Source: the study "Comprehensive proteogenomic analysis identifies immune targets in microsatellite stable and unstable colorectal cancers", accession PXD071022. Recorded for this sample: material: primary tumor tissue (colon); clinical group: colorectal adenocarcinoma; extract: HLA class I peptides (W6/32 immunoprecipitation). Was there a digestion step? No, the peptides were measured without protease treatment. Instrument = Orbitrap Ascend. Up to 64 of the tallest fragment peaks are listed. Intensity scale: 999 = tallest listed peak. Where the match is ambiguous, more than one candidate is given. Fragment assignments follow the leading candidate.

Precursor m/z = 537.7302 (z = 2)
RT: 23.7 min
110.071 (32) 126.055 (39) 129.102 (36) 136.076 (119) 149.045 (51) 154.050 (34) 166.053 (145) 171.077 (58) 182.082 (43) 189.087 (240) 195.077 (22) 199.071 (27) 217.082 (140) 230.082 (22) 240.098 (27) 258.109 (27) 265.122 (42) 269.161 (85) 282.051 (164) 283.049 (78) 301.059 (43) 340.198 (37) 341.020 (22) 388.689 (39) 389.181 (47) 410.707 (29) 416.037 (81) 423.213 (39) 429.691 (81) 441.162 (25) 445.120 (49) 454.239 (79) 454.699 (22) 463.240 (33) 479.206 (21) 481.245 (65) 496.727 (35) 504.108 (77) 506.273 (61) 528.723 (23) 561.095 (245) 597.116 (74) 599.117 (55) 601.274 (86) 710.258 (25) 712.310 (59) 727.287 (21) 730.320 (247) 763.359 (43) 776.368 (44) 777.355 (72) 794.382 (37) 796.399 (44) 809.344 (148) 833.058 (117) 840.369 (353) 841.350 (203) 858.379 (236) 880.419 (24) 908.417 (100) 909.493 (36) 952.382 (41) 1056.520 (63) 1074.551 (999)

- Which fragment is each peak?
  269.16 (y2+ +HL) | 340.20 (y3+ +A) | 454.24 (y4+ +N) | 601.27 (y5+ +M[Oxidation]) | 730.32 (y6+ +E) | 858.38 (y7+ +Q) | 429.69 (y7++) | 217.08 (b2+ +SE) | 712.31 (y6-H2O+) | 794.38 (y7-CH4SO+) | 840.37 (y7-H2O+) | 841.35 (y7-NH3+) | 199.07 (b2-H2O+) | 189.09 (a2+) | 528.72 (precursor-H2O++) | 110.07 (immonium H)

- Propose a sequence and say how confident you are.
  SEQEM[Oxidation]NAHL
Certainty: 99%

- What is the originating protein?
  Plexin-D1 (PLXND1, Q9Y4D7), residues 1849 to 1857.